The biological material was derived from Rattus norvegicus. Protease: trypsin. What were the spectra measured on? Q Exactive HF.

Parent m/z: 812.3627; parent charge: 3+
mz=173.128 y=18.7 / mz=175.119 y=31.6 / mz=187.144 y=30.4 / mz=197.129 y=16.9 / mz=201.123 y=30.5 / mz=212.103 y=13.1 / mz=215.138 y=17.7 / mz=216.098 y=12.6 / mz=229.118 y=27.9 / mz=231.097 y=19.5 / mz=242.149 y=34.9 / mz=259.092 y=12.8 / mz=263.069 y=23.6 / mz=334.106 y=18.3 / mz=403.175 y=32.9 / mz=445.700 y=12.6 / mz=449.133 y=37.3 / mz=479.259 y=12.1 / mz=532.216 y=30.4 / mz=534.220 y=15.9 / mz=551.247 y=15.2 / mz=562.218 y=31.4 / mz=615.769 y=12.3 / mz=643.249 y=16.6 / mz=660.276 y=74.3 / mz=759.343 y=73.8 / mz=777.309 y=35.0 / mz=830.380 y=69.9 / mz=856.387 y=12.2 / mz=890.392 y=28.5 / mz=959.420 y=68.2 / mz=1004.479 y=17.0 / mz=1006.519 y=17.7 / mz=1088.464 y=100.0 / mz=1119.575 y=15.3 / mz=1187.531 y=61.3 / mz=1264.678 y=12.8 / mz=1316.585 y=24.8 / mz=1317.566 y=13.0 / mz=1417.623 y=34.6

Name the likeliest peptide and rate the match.
M[+15.9949]DADLSQLQTEVEEAVQEC[+125.0477]R
Confidence in the match: 0.99

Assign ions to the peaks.
internal LS-CO	173.128
y1	175.119
internal LS	201.123
internal SQ	216.098
internal DL	229.118
internal TE	231.097
internal QL	242.149
internal EE	259.092
b2	263.069
b3	334.106
y2	403.175
b4	449.133
y3	532.216
a5	534.220
b5	562.218
y4-NH3	643.249
y4	660.276
y5	759.343
b7	777.309
y6	830.380
b8	890.392
y7	959.420
y8	1088.464
y9	1187.531
y10	1316.585
y11	1417.623

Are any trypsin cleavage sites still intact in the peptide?
None present.

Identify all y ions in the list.
y1, y2, y3, y4, y5, y6, y7, y8, y9, y10 and y11.

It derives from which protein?
Myosin-6 (Myh6, P02563), residues 1731 to 1750 (other genes whose proteins hold it: 3).

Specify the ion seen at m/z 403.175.
The ion y2 gives the peak at m/z 403.175; it corresponds to the last 2 residues (CR), charge 1+.